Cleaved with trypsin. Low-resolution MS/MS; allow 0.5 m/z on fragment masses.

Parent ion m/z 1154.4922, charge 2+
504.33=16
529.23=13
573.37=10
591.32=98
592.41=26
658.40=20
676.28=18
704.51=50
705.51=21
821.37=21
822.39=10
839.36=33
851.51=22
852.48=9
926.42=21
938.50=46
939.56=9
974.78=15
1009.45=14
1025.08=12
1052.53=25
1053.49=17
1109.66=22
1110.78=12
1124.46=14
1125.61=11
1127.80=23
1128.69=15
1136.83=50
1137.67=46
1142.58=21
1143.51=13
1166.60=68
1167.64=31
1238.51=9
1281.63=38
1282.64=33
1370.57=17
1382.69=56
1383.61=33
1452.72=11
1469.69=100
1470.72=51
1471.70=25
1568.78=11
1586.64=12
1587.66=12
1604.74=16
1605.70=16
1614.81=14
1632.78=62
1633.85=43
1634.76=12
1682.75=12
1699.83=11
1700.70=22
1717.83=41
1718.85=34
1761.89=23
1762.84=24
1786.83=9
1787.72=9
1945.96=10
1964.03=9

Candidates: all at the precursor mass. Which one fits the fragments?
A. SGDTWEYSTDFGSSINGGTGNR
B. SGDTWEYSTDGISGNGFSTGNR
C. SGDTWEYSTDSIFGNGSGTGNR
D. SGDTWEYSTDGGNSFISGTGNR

D fits best. Count of matched b and y ions: 15 for A, 15 for B, 16 for C and 22 for D.

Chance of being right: 0.99
Annotation: 504.33 is y5 | 529.23 is b5-H2O | 573.37 is y6-H2O | 591.32 is y6 | 592.41 is y6 13C | 658.40 is b6-H2O | 676.28 is b6 | 704.51 is y7 | 705.51 is y7 13C | 821.37 is b7-H2O | 822.39 is b7-H2O 13C | 839.36 is b7 | 851.51 is y8 | 852.48 is y8 13C | 926.42 is b8 | 938.50 is y9 | 939.56 is y9 13C | 1009.45 is b9-H2O | 1025.08 is y19²⁺ | 1052.53 is y10 | 1053.49 is y10 13C | 1109.66 is y11 | 1110.78 is y11 13C | 1124.46 is b10-H2O | 1125.61 is b10-H2O 13C | 1142.58 is b10 | 1143.51 is b10 13C | 1166.60 is y12 | 1167.64 is y12 13C | 1238.51 is b12-H2O | 1281.63 is y13 | 1282.64 is y13 13C | 1370.57 is b13 | 1382.69 is y14 | 1383.61 is y14 13C | 1452.72 is y15-NH3 | 1469.69 is y15 | 1470.72 is y15 13C | 1586.64 is b15-H2O | 1604.74 is b15 | 1605.70 is b15 13C | 1614.81 is y16-H2O | 1632.78 is y16 | 1633.85 is y16 13C | 1699.83 is b16-H2O | 1700.70 is b16-NH3 | 1717.83 is b16 | 1718.85 is b16 13C | 1761.89 is y17 | 1762.84 is y17 13C | 1786.83 is b17-H2O